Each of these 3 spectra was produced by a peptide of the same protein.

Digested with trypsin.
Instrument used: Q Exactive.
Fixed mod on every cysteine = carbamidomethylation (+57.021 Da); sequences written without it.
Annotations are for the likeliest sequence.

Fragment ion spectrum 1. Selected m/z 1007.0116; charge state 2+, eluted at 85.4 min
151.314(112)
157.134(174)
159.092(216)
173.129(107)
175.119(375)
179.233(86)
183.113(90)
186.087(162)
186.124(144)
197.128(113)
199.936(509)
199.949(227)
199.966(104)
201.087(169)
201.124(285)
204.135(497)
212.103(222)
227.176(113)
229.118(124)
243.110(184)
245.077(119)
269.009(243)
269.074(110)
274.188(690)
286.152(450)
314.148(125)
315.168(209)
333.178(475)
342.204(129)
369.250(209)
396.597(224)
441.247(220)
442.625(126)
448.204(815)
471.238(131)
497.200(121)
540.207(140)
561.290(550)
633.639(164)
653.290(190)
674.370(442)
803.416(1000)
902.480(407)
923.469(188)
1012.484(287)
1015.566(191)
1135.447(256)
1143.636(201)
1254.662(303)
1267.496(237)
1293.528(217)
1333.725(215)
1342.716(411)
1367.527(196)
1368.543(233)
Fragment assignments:
m/z 204.14: y2 +GK
m/z 333.18: y3 +E
m/z 448.20: y4 +D
m/z 561.29: y5 +I
m/z 674.37: y6 +L
m/z 803.42: y7 +E
m/z 902.48: y8 +V
m/z 1015.57: y9 +L
m/z 1143.64: y10 +Q
m/z 1342.72: y12 +AQ
m/z 186.09: b3 +GGA
m/z 243.11: b4 +G
m/z 314.15: b5 +A
m/z 186.12: y2-18
m/z 315.17: y3-18
m/z 1254.66: y11-17
m/z 540.21: b7-18
m/z 653.29: b8-18
m/z 286.15: a5
m/z 201.09: int. AE
m/z 201.12: int. DL-28
m/z 227.18: int. LI
m/z 229.12: int. DL
m/z 245.08: int. ED
m/z 342.20: int. LVE
m/z 441.25: int. LAQQ
Top hit: GGAGAEDLAQQLVELIDEGK
Certainty: very strong

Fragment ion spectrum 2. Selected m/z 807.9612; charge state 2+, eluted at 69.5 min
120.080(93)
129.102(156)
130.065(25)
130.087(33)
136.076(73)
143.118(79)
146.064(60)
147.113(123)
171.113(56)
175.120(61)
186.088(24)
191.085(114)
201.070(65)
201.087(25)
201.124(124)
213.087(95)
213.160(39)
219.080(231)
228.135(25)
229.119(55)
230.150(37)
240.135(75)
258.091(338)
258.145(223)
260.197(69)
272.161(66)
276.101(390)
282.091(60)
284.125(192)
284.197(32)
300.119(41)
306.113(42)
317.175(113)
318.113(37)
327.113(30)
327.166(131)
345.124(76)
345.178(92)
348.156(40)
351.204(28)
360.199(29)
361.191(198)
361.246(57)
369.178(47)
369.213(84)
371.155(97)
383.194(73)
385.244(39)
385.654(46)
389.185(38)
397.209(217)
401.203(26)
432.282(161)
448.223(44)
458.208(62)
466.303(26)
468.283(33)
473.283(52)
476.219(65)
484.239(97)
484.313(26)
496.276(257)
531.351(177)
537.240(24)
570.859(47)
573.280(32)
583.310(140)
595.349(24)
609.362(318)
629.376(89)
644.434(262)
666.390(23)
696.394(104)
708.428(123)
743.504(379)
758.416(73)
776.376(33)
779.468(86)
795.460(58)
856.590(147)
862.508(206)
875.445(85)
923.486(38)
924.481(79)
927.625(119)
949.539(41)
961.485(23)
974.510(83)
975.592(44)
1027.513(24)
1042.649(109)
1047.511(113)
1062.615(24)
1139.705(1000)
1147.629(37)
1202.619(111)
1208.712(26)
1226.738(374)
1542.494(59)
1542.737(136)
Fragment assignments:
m/z 147.11: y1 +K
m/z 260.20: y2 +I
m/z 361.25: y3 +T
m/z 432.28: y4 +A
m/z 531.35: y5 +V
m/z 644.43: y6 +I
m/z 743.50: y7 +V
m/z 856.59: y8 +I
m/z 927.63: y9 +A
m/z 1042.65: y10 +D
m/z 1139.71: y11 +P
m/z 1226.74: y12 +S
m/z 219.08: b2 +MS
m/z 276.10: b3 +G
m/z 389.19: b4 +L
m/z 476.22: b5 +S
m/z 129.10: y1-18
m/z 130.09: y1-17
m/z 201.07: b2-18
m/z 258.09: b3-18
m/z 458.21: b5-18
m/z 191.09: a2
m/z 361.19: a4
m/z 448.22: a5
m/z 143.12: int. GL-28
m/z 171.11: int. GL
m/z 201.12: int. LS
m/z 213.09: int. PD
m/z 213.16: int. IV
m/z 240.14: int. SGL-18
m/z 258.15: int. SGL
m/z 272.16: int. VAT
m/z 284.13: int. PDA
m/z 284.20: int. AIV
m/z 300.12: int. SPD
m/z 345.18: int. SGLS
m/z 371.16: int. SPDA
m/z 385.24: int. IVAT
m/z 397.21: int. PDAI
m/z 496.28: int. PDAIV
m/z 609.36: int. PDAIVI
Top hit: MSGLSPDAIVIVATIK
Certainty: very strong

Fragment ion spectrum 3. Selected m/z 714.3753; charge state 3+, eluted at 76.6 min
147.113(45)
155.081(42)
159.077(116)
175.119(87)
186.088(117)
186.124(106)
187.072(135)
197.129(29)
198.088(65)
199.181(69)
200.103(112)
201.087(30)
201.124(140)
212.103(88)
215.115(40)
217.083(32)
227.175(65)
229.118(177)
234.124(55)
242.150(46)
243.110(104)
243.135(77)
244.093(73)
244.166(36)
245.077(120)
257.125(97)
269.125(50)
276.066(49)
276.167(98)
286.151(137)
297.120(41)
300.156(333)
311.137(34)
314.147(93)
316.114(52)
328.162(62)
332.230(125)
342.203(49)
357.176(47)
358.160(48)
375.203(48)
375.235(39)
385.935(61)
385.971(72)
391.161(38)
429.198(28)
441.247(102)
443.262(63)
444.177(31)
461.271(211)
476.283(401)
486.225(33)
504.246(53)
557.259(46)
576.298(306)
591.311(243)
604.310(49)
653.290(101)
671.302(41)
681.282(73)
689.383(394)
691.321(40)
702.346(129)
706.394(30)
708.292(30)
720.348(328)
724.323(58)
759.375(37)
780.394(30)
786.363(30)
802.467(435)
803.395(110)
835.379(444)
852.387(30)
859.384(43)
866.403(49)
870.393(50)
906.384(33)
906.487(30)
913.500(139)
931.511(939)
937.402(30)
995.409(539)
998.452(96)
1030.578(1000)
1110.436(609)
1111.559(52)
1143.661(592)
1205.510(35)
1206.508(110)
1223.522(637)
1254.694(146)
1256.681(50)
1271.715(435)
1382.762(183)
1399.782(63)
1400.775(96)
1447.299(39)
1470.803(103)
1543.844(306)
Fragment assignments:
m/z 147.11: y1 +K
m/z 332.23: y3 +GK
m/z 461.27: y4 +E
m/z 576.30: y5 +D
m/z 689.38: y6 +I
m/z 802.47: y7 +L
m/z 931.51: y8 +E
m/z 1030.58: y9 +V
m/z 1143.66: y10 +L
m/z 1271.72: y11 +Q
m/z 1399.78: y12 +Q
m/z 1470.80: y13 +A
m/z 186.09: b3 +GGA
m/z 243.11: b4 +G
m/z 314.15: b5 +A
m/z 671.30: b8 +EDL
m/z 870.39: b10 +AQ
m/z 998.45: b11 +Q
m/z 443.26: y4-18
m/z 913.50: y8-18
m/z 1254.69: y11-17
m/z 1382.76: y12-17
m/z 653.29: b8-18
m/z 724.32: b9-18
m/z 852.39: b10-18
m/z 215.12: a4
m/z 286.15: a5
m/z 186.12: int. GK
m/z 199.18: int. LI-28
m/z 200.10: int. AQ
m/z 201.09: int. AE
m/z 201.12: int. DL-28
m/z 217.08: int. ED-28
m/z 227.18: int. LI
m/z 229.12: int. DL
m/z 242.15: int. QL
m/z 243.14: int. EL
m/z 245.08: int. ED
m/z 257.13: int. QQ
m/z 316.11: int. AED
m/z 328.16: int. AQQ
m/z 342.20: int. LVE
m/z 358.16: int. EDL
m/z 429.20: int. AEDL
m/z 441.25: int. LAQQ
m/z 1400.78: y12 M+1
Top hit: GGAGAEDLAQQLVELIDEGKK
Certainty: very strong
Likely interfering peptide: DALLENFILDCDEDTVTR, charge 3, m/z 713.67; its peaks: y1 175.12, b2 187.07, y2 276.17, b3 300.16, y3 375.24, y4 476.28, y5 591.31, y6 720.35, b7 803.40, y7 835.38, y8 995.41, y9 1110.44, y10 1223.52

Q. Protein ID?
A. Formate--tetrahydrofolate ligase (fhs, A0A0B7GWW1, Treponema phagedenis).

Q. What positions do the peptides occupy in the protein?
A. MSGLSPDAIVIVATIK (319-334), GGAGAEDLAQQLVELIDEGK (414-433), GGAGAEDLAQQLVELIDEGKK (414-434).

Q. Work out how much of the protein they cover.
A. Together they cover 37 out of 558 residues (7%).